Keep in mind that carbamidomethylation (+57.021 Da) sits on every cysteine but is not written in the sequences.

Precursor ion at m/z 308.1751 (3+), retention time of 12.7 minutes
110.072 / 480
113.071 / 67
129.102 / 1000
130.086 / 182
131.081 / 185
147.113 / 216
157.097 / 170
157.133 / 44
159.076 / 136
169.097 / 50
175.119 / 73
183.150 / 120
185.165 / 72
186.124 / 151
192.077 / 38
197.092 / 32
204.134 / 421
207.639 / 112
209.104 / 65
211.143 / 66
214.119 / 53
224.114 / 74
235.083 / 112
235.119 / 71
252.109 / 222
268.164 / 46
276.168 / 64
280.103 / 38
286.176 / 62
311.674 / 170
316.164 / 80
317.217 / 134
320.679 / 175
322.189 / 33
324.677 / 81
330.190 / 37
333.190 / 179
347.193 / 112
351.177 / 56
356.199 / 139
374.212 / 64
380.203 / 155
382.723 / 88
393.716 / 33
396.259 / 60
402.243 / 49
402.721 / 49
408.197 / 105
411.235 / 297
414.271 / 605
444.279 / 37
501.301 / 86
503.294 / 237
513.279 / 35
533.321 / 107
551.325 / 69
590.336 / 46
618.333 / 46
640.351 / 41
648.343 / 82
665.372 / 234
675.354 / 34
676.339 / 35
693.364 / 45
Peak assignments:
147.113  y1 +K
204.134  y2 +G
317.217  y3 +L
414.271  y4 +P
207.639  y4(2+)
551.325  y5 +H
276.168  y5(2+)
665.372  y6 +N
333.190  y6(2+)
382.723  y7(2+) +V
411.235  y8(2+) +G
159.076  b2 +TG
129.102  y1-18
130.086  y1-17
186.124  y2-18
396.259  y4-18
648.343  y6-17
324.677  y6-17(2+)
374.212  y7-17(2+)
402.721  y8-17(2+)
131.081  a2
157.097  internal GV
183.150  internal PL-28
211.143  internal PL
214.119  internal VN
224.114  internal NH-28
235.119  internal HP
252.109  internal NH
268.164  internal PLG
351.177  internal VNH
408.197  internal GVNH
110.072  immonium H
Potential peptides:
  TGVNHPLGK [99%]
Mods: none
Theoretical neutral mass: 921.5032 Da
Precursor mass error: +0.3 ppm
Protein: 3-dehydroquinate synthase (AXG93_4324s1570, A0A176W020)
Position in protein: 248-256
Species: Marchantia polymorpha
Observed mass: 921.503 Da

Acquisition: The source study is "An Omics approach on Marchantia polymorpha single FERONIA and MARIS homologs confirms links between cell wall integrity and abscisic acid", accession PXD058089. Species sampled: Marchantia polymorpha. Sample conditions: run type: fraction series; material: thallus with rhizoids; pooled conditions: Tak-1, Tak-2, Mpfer-1, Mpmri-1; extract: strong cation exchange fractionation; fraction: SCX fraction 8. The enzyme used for digestion was trypsin. Peptides were fragmented with HCD and the spectra were recorded on Q Exactive Plus.